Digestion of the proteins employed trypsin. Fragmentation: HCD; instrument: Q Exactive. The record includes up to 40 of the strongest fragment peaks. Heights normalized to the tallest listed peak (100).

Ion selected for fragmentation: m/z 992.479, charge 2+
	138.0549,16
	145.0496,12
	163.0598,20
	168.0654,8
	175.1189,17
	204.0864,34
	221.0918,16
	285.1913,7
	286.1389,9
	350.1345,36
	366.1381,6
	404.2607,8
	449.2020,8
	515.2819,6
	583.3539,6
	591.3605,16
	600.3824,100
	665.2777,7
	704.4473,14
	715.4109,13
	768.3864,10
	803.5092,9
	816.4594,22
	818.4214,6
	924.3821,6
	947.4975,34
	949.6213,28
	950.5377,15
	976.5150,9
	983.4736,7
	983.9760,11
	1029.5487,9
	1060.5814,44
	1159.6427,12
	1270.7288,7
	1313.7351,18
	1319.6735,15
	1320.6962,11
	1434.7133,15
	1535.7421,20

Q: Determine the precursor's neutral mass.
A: Taking the proton mass 1.00728 off the m/z and then multiplying by 2 gives 1982.943 Da.

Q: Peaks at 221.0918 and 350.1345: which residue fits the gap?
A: For a gap of 129.0427, the match is glutamate (E), with residue mass 129.0426.

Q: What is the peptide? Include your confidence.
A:
* YGEVTDC[Carbamidomethyl]VLMTDPVTKR (almost certain)

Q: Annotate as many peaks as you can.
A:
y1	175.1189
b2	221.0918
internal GEV	286.1389
b3	350.1345
y3	404.2607
b4	449.2020
y5-NH3	583.3539
y5	600.3824
b6	665.2777
y6	715.4109
y13^2	768.3864
y7	816.4594
b8	924.3821
y8	947.4975
precursor-H2O^2	983.4736
precursor-NH3^2	983.9760
y9	1060.5814
y10	1159.6427
y11	1319.6735
y12	1434.7133
y13	1535.7421

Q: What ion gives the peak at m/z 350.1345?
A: The signal at m/z 350.1345 is annotated b3: the first 3 residues (YGE), charge 1+.